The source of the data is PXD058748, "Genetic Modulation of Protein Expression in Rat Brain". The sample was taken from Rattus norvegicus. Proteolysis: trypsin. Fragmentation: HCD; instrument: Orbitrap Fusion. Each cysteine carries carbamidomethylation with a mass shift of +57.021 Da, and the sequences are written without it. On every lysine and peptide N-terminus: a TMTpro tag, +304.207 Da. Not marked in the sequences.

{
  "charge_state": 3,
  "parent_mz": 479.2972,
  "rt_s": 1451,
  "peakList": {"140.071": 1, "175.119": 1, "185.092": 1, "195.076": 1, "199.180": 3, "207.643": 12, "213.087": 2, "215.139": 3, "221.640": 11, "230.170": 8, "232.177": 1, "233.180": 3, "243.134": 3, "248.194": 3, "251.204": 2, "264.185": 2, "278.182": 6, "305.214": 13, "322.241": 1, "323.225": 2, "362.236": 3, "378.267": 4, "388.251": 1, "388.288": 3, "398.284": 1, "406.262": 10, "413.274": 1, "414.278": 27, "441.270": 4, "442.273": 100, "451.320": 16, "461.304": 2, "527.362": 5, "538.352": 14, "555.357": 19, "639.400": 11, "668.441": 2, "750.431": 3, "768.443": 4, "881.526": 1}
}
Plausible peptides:
- HILETSK | 0.99
PTMs: only the fixed ones
Chemical formula: C52[13C]14H112N12[15N]4O18
Calculated monoisotopic mass: 1434.8692 Da
Error: +0.4 ppm
Explained intensity: 78%
Bonds covered: 6 of 6
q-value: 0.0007
Protein match: Exportin-4 (Xpo4, A0ABK0LER7)
Organism: Rattus norvegicus
Precursor neutral mass: 1434.870 Da
Order taken from the database: none
Fragment assignments:
mz,ion
451.32,y1
538.35,y2
639.40,y3
768.44,y4
881.53,y5
441.27,y5++
442.27,b1
221.64,b1++
555.36,b2
278.18,b2++
668.44,b3
750.43,y4-H2O
414.28,a1
527.36,a2
215.14,internal LE-CO
243.13,internal LE
305.21,whole tag